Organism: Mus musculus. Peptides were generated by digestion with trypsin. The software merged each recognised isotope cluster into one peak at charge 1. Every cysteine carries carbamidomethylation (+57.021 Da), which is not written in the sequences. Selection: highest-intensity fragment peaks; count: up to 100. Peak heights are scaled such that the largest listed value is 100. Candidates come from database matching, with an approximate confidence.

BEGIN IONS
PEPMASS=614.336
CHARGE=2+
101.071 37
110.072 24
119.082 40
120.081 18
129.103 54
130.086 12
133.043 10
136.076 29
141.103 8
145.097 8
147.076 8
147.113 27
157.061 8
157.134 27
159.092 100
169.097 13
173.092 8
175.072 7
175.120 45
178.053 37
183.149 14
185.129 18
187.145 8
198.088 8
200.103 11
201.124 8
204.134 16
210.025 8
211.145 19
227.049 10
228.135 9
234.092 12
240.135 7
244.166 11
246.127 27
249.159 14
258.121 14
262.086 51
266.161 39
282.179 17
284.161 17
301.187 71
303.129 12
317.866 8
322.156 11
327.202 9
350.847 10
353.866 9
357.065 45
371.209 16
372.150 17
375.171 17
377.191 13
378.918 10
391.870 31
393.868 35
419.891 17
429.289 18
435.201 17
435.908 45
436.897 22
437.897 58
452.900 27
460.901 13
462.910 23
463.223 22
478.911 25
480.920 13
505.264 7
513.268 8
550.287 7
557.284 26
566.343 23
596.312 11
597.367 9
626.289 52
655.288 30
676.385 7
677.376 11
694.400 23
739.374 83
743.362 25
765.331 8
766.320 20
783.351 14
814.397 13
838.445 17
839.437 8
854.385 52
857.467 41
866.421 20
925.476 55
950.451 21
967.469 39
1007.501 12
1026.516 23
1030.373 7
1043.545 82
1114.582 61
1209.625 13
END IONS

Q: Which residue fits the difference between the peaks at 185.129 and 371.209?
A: A difference of 186.080 is observed; it matches tryptophan (W), residue mass 186.079.

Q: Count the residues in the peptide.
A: The peptide has 10 residues.

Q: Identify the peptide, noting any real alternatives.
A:
1. IAWYQHKPGK	0.99

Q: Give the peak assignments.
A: 147.113 y1, 204.134 y2, 301.187 y3, 566.343 y5, 694.400 y6, 857.467 y7, 1043.545 y8, 1114.582 y9, 185.129 b2, 371.209 b3, 129.103 y1-H2O, 130.086 y1-NH3, 284.161 y3-NH3, 677.376 y6-NH3, 1026.516 y8-NH3, 1007.501 b8-NH3, 157.134 a2, 557.284 int(YQHK), 101.071 imm. Q, 110.072 imm. H, 136.076 imm. Y, 159.092 imm. W

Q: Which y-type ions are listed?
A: y1, y2, y3, y5, y6, y7, y8 and y9.

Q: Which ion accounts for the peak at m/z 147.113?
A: The ion y1 accounts for m/z 147.113: the last residue (K), charge 1+.